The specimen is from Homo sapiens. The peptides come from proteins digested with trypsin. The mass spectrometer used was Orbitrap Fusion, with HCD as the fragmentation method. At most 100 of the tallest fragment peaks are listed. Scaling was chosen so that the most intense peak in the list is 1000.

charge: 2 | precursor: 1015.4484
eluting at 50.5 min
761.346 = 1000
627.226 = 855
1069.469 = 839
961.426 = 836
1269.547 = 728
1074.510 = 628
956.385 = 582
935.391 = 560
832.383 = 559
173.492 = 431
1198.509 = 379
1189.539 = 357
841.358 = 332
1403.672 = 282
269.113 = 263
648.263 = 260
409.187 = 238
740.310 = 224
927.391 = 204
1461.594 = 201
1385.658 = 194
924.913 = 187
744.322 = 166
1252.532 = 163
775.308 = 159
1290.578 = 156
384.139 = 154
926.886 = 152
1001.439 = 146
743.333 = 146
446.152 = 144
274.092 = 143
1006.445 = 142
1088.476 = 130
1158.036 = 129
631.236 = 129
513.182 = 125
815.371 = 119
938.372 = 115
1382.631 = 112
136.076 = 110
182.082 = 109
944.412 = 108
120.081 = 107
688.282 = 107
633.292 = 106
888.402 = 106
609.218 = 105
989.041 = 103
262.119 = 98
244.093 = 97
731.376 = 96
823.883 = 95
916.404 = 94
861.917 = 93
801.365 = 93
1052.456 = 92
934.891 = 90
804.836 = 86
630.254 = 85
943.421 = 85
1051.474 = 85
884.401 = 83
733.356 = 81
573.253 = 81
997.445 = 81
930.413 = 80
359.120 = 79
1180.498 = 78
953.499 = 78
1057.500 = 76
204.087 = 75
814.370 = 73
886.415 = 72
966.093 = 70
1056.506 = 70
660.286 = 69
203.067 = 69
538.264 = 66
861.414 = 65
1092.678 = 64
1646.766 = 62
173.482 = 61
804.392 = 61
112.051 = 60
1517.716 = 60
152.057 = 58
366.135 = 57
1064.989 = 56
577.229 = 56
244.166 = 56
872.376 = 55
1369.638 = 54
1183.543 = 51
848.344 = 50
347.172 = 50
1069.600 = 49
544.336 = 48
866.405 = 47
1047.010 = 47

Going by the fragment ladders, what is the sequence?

The precursor has m/z 1015.4484 and charge 2+, which gives a neutral mass of 2028.882 Da.

y fragments, read from the C-terminus, starting with one water and one proton (19.018):
y1 182.082: +163.064 = Y
y2 269.113: +87.031 = S
y3 384.139: +115.026 = D
y4 513.182: +129.043 = E
y5 627.226: +114.044 = N
y6 740.310: +113.084 = L/I
y7 841.358: +101.048 = T
y8 956.385: +115.027 = D
y9 1069.469: +113.084 = L/I
y10 1198.509: +129.040 = E
y11 1269.547: +71.038 = A
y12 1382.631: +113.084 = L/I
How far from the last y ion to MH+? 647.26 = a gap that this step does not resolve

b ladder, read from the N-terminal end, beginning with a proton (1.007):
b(n) 347.172: +346.165 = a gap that this step does not resolve
b(n) 577.229: +230.057 = a gap consistent with D + D
b(n) 648.263: +71.034 = A
b(n) 761.346: +113.083 = L/I
b(n) 832.383: +71.037 = A
b(n) 961.426: +129.043 = E
b(n) 1074.510: +113.084 = L/I
b(n) 1189.539: +115.029 = D
b(n) 1290.578: +101.039 = T
b(n) 1403.672: +113.094 = L/I
b(n) 1517.716: +114.044 = N
b(n) 1646.766: +129.050 = E
Last b -> MH+ - H2O (whole peptide): 365.11 = a gap that this step does not resolve

From these steps alone: [346.165 Da][230.057 Da]ALAELDTLNEDSY. Any L could be I.

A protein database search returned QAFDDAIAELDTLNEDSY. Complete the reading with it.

QAF weighs 346.164, for the gap of 346.165.
DD weighs 230.054, for the gap of 230.057.
Whole peptide: calculated 2028.880 Da, measured 2028.882.

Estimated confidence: very high
Peak assignments: [(182.082, "y1"), (269.113, "y2"), (384.139, "y3"), (513.182, "y4"), (627.226, "y5"), (740.310, "y6"), (841.358, "y7"), (956.385, "y8"), (1069.469, "y9"), (1198.509, "y10"), (1269.547, "y11"), (1382.631, "y12"), (347.172, "b3"), (577.229, "b5"), (648.263, "b6"), (761.346, "b7"), (832.383, "b8"), (961.426, "b9"), (1074.510, "b10"), (1189.539, "b11"), (1290.578, "b12"), (1403.672, "b13"), (1517.716, "b14"), (1646.766, "b15"), (609.218, "y5-H2O"), (938.372, "y8-H2O"), (1180.498, "y10-H2O"), (1252.532, "y11-NH3"), (630.254, "b6-H2O"), (631.236, "b6-NH3"), (743.333, "b7-H2O"), (744.322, "b7-NH3"), (814.370, "b8-H2O"), (943.421, "b9-H2O"), (1056.506, "b10-H2O"), (1385.658, "b13-H2O"), (733.356, "a7"), (804.392, "a8"), (1006.445, "precursor-H2O++"), (203.067, "internal-DS"), (244.093, "internal-NE"), (359.120, "internal-NED"), (446.152, "internal-NEDS"), (120.081, "F immonium"), (136.076, "Y immonium")]